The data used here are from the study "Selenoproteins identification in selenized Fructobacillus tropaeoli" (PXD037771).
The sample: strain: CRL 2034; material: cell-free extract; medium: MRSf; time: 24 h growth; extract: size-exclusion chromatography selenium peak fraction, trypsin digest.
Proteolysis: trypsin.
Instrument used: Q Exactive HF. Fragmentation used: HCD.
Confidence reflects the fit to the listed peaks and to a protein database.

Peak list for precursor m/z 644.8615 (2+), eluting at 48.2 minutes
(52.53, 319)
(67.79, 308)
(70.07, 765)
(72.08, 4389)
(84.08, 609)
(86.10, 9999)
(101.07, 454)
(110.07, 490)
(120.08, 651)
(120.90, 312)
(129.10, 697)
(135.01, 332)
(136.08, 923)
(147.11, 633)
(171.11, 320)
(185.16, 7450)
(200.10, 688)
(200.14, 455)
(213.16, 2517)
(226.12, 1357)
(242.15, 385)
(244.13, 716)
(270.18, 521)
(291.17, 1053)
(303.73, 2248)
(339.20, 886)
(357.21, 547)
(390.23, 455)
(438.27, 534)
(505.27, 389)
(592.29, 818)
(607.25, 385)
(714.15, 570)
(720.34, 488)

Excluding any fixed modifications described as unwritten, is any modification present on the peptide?
The answer is no.

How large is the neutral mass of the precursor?
Applying (m/z − 1.00728) × 2 yields 1287.708 Da.

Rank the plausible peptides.
  LVGSVLQSDVSGK (confident)

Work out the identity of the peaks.
147.11 -> y1 +K, 291.17 -> y3 +SG, 505.27 -> y5 +DV, 592.29 -> y6 +S, 720.34 -> y7 +Q, 213.16 -> b2 +LV, 270.18 -> b3 +G, 357.21 -> b4 +S, 129.10 -> y1-H2O, 339.20 -> b4-H2O, 438.27 -> b5-H2O, 185.16 -> a2, 226.12 -> internal VGS-H2O, 242.15 -> internal LQ, 244.13 -> internal VGS, 72.08 -> immonium V, 84.08 -> immonium K-NH3, 86.10 -> immonium L/I, 101.07 -> immonium Q